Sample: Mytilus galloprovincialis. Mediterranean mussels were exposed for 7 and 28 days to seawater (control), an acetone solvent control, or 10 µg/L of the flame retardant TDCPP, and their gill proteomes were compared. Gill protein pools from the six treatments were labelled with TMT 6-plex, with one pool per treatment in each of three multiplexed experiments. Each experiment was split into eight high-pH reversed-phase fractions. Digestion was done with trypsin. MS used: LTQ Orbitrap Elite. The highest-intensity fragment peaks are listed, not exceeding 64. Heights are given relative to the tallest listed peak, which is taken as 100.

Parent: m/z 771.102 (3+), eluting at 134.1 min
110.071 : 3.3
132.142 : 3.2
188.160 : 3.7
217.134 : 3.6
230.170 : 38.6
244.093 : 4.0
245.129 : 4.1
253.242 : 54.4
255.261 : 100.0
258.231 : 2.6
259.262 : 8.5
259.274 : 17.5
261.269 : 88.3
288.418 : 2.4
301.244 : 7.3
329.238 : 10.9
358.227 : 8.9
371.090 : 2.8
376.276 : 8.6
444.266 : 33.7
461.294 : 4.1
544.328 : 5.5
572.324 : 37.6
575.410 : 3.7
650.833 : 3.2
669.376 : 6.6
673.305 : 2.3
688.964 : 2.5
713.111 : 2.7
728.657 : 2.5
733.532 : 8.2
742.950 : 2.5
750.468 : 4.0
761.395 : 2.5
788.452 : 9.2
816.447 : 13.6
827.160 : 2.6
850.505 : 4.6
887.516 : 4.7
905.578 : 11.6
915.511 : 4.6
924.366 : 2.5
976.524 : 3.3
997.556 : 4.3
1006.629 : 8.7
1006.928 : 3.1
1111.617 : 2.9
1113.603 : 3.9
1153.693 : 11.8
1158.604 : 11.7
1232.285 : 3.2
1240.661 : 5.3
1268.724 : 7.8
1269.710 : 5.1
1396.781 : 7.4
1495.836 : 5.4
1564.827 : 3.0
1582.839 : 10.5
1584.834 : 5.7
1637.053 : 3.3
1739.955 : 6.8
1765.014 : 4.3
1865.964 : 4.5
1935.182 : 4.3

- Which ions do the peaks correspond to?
  m/z 230.17: cleaved tag
m/z 572.32: b3
m/z 444.27: b2
m/z 816.45: b5
m/z 1153.69: y6
m/z 1158.60: b8
m/z 905.58: y4
m/z 329.24: b1
m/z 788.45: a5
m/z 1006.63: y5
m/z 376.28: y1
m/z 733.53: y2
m/z 1268.72: y7
m/z 1396.78: y8
m/z 301.24: a1
m/z 1739.96: y11
m/z 669.38: b4
m/z 544.33: a3
m/z 1495.84: y9
m/z 887.52: a6
m/z 915.51: b6

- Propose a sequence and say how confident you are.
  (tmt)-VDQPFVQDFTGDK(tmt)K(tmt) [0.99]